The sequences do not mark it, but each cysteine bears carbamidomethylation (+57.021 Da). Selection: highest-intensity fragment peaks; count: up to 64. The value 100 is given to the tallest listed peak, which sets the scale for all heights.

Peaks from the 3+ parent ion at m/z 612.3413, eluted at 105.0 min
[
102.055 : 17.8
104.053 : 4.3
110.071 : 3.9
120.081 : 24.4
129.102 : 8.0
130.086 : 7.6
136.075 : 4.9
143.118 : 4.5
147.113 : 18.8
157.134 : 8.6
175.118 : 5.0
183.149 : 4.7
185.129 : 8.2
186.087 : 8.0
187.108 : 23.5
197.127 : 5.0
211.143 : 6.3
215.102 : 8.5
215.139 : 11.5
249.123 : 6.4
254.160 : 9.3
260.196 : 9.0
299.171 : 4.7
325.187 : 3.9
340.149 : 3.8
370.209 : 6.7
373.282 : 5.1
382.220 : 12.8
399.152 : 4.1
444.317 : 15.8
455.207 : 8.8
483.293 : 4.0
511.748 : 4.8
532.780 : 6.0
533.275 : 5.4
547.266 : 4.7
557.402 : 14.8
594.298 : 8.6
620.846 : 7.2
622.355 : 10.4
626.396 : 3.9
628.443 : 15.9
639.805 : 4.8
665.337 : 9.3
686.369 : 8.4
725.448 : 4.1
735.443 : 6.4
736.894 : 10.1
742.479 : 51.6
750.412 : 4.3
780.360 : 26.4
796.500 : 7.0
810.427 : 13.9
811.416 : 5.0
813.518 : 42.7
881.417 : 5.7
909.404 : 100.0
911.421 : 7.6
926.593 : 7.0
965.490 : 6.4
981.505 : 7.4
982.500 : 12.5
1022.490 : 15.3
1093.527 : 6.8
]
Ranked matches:
* RPQPDADELANAIALIK (0.99)
Modifications: none
Formula: C80H135N23O26
Mass error: +3.9 ppm
Order not shown by the fragments: R1-P2, P4-D5
Peak labels: 147.113 [y1]; 260.196 [y2]; 373.282 [y3]; 444.317 [y4]; 557.402 [y5]; 628.443 [y6]; 742.479 [y7]; 813.518 [y8]; 926.593 [y9]; 254.160 [b2]; 382.220 [b3]; 594.298 [b5]; 665.337 [b6]; 780.360 [b7]; 909.404 [b8]; 455.207 [b8 2+]; 1022.490 [b9]; 511.748 [b9 2+]; 1093.527 [b10]; 547.266 [b10 2+]; 639.805 [b12 2+]; 129.102 [y1-H2O]; 130.086 [y1-NH3]; 725.448 [y7-NH3]; 796.500 [y8-NH3]; 157.134 [int. LA-CO]; 185.129 [int. LA]; 186.087 [int. AN]; 299.171 [int. LAN]; 370.209 [int. LANA]; 399.152 [int. PDAD]; 102.055 [immonium E]

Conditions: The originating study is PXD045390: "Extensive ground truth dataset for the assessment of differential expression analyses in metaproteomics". The protease here was trypsin. Measured on Orbitrap Exploris 480 (HCD).